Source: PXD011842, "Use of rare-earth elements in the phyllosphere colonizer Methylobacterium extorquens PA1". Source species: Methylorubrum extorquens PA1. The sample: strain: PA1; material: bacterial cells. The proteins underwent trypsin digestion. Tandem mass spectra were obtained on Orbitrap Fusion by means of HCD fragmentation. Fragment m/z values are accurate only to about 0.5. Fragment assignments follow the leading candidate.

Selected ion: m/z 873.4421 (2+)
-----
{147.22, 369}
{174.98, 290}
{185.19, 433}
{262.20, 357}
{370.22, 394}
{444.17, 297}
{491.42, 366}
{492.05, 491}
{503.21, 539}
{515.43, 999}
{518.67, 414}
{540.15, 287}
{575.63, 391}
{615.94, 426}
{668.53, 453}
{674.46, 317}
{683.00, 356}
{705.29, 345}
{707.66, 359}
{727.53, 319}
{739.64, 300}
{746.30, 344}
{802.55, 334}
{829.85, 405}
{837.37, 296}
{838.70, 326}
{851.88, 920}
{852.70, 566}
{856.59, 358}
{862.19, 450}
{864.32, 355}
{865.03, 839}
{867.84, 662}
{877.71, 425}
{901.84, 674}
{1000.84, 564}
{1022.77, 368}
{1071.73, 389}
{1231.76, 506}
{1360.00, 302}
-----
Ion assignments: y1 (147.22); b2 (185.19); b5 (444.17); y5 or b6 (515.43); b8 (746.30); y8 (802.55); precursor-H2O²⁺ (864.32); y9 (901.84); y10 (1000.84); y11 (1071.73); y12 (1231.76); y14 (1360.00)
Candidate sequences:
  LADSGAC(cam)AVVTDAPGLTK	confident, 99%
PTMs: carbamidomethylation on C7; Explained intensity: 32%; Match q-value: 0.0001; Precursor neutral mass: 1744.870 Da